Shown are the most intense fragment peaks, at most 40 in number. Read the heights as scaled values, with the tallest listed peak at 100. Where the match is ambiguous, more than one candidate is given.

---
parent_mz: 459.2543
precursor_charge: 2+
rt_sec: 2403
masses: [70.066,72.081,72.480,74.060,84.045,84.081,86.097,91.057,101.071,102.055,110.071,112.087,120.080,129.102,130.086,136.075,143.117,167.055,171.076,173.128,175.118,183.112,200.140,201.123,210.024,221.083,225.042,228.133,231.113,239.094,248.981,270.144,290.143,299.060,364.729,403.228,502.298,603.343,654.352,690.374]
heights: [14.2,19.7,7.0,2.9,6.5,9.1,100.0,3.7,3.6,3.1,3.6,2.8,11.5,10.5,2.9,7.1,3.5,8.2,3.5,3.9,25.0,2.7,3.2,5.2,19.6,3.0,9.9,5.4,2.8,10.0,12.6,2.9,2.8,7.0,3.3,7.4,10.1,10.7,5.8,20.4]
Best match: GGLSTVLDR
Certainty: 99%
PTMs: none
Molecular formula: C38H68N12O14
Explained intensity: 56%
Bond coverage: 6 of 8
From protein: Precorrin-6Y C(5,15)-methyltransferase (Decarboxylating) (cobL, A0A0K2GAP8)
Location: 56-64
Precursor neutral mass: 916.494 Da
Ions assigned: 175.12 is y1 | 290.14 is y2 | 403.23 is y3 | 502.30 is y4 | 603.34 is y5 | 690.37 is y6 | 228.13 is b3 | 200.14 is a3 | 173.13 is int. LS-CO | 183.11 is int. LS-H2O | 201.12 is int. LS | 72.08 is imm V | 74.06 is imm T | 86.10 is imm L/I | 112.09 is imm R-NH3

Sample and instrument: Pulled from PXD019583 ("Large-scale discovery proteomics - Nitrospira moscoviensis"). The specimen is from Nitrospira moscoviensis. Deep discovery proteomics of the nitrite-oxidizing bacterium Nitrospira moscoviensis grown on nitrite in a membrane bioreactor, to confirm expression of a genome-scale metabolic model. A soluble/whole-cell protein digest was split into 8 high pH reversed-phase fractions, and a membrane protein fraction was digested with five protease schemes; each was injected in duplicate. Conditions of this sample: run type: fraction series; strain: M-1; genome: NZ_CP011801.1; material: cells; medium: NOB mineral salts medium with nitrite; setting: membrane bioreactor, steady state; extract: soluble protein fraction, high pH reversed-phase fractionated; fraction: high pH fraction 3. Protease used: trypsin. Spectra from Q Exactive.